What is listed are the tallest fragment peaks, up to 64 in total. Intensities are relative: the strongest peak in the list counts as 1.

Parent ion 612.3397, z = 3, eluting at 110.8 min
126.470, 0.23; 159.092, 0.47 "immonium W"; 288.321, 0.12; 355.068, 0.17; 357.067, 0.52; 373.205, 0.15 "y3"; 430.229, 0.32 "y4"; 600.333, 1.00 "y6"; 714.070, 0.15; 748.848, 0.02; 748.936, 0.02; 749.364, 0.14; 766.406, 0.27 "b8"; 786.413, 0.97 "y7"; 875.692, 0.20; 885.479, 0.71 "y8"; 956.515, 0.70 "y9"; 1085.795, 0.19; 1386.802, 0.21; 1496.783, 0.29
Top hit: GPADVVNLLAVWGLGPEK
Assignment confidence: 0.90
PTMs: none
Precursor mass error: -0.9 ppm
From protein: Uncharacterized protein (SMACR_01647, A0A8S8ZWP3)
Location: 240-257
Observed mass: 1833.997 Da
Residues whose order the peaks leave open: G1-L8, G13-L14, P16-K18

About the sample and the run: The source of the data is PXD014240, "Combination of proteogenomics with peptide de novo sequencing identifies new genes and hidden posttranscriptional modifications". Taxon: Sordaria macrospora. Sample conditions: strain: R19027 (wild type); genotype: wild type; genome: PRJNA391581; material: mycelium; time: 7 days; medium: BMM liquid medium; method: trypsin digestion, pH 8. Enzyme used for proteolysis: trypsin.